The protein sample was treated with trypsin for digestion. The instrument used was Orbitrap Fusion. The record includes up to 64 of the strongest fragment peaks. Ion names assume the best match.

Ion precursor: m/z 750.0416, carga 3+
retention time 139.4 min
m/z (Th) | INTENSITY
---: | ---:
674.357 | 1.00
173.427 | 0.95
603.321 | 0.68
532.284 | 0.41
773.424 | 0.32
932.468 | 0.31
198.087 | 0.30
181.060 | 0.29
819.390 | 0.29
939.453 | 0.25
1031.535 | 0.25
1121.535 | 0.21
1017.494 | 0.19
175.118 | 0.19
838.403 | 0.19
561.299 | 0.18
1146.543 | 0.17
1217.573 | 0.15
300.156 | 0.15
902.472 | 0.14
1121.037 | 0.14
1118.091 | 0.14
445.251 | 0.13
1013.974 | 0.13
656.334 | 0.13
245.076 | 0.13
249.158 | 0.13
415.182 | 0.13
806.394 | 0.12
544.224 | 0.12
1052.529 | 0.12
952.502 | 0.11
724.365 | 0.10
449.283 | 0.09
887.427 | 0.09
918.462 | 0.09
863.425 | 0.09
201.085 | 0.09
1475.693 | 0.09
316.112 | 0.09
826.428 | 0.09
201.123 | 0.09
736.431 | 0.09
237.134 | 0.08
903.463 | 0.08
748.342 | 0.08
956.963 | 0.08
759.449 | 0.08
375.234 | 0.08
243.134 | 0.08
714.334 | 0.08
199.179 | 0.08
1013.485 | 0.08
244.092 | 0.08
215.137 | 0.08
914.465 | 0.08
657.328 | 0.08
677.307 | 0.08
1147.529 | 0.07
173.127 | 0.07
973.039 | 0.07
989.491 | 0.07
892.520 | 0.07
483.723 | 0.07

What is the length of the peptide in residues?
Residue count: 22.

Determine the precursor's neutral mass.
The value is 2247.103 Da, the product of (m/z − 1.00728) and 3.

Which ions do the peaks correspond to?
y1+ +R = 175.118, y4+ +QAA = 445.251, y5+ +S = 532.284, y6+ +A = 603.321, y7+ +A = 674.357, y8+ +V = 773.424, y9+ +E = 902.472, y10+ +D = 1017.494, y11+ +E = 1146.543, y12+ +A = 1217.573, b6+ = 677.307, b7+ +A = 748.342, b8+ +A = 819.390, b9+ +I = 932.468, b10+ +V = 1031.535, b14+ = 1475.693, y7-NH3+ = 657.328, b9-H2O+ = 914.465, a2+ = 249.158, int AE = 201.085, int ED = 245.076, int DIA = 300.156, int AED = 316.112, int DDIA = 415.182

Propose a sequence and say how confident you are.
LYGDDIAAIVAEDEVAASQAAR 0.99